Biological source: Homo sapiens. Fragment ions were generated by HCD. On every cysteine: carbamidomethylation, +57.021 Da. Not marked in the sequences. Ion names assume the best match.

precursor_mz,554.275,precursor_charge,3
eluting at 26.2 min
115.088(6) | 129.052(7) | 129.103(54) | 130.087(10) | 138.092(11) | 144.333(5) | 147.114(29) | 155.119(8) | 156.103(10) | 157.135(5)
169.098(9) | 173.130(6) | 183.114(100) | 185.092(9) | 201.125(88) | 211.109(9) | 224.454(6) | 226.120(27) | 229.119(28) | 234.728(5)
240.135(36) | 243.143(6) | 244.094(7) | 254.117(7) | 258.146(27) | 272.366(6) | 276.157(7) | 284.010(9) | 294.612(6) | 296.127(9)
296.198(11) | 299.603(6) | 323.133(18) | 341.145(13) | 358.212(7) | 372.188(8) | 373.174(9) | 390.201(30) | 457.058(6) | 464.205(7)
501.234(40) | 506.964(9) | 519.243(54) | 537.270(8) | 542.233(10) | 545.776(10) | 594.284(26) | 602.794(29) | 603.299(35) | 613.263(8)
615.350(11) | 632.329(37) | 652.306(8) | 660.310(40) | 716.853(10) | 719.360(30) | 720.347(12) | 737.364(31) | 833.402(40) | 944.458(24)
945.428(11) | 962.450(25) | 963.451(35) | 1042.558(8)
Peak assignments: {"147.114": "y1", "276.157": "y2", "390.201": "y3", "519.243": "y4", "632.329": "y5", "719.360": "y6", "833.402": "y7", "962.450": "y8", "545.776": "y9^2", "602.794": "y10^2", "660.310": "y11^2", "716.853": "y12^2", "229.119": "b2", "129.103": "y1-H2O", "130.087": "y1-NH3", "258.146": "y2-H2O", "372.188": "y3-H2O", "373.174": "y3-NH3", "501.234": "y4-H2O", "945.428": "y8-NH3", "594.284": "y10-NH3^2", "211.109": "b2-H2O", "201.125": "a2", "244.094": "EN internal", "603.299": "y10^2+i"}
Sequence: EVIDNKENSLENEK
Conf.: confident, 99%
Modifications: none; Molecular formula: C68H113N19O29; Monoisotopic mass: 1659.7952 Da